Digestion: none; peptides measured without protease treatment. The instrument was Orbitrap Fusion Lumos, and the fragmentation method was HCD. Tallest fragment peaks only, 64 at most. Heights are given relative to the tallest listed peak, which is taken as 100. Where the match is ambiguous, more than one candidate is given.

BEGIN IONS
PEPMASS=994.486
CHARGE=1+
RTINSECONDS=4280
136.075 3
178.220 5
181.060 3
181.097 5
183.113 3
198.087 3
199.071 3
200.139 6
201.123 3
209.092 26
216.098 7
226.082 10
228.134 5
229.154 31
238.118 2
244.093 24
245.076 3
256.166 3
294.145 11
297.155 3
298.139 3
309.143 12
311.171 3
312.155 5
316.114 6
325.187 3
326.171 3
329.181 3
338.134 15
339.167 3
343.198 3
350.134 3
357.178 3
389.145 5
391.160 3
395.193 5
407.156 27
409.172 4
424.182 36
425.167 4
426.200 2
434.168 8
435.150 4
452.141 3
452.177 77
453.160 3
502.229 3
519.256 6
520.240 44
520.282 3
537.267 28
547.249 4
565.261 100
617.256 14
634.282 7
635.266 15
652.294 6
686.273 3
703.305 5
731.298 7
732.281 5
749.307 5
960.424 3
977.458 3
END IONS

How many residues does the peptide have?
It has 9 residues.

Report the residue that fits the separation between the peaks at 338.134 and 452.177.
That is a gap of 114.043, so it matches asparagine (N) (residue mass 114.043).

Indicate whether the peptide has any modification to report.
Yes. What should be reported: cyclisation to pyroglutamate on the N-terminus.

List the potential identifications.
[Gln->pyro-Glu]-QPENISNPL [very strong]

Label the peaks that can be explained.
a2 181.097
int IS-18 183.113
int NI-28 200.139
int IS 201.123
b2 209.092
int EN-28 216.098
int EN-18 226.082
int NI 228.134
y2 229.154
int EN 244.093
y3-18 325.187
b3 338.134
int ENI-18 339.167
y3 343.198
int ENI 357.178
a4 424.182
b4-18 434.168
b4-17 435.150
b4 452.177
a5 537.267
b5-18 547.249
b5 565.261
b6-18 634.282
b6-17 635.266
b6 652.294
b7-17 749.307
parent-17 977.458

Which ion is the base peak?
m/z 565.261 represents b5, namely the first 5 residues (QPENI), charge 1+.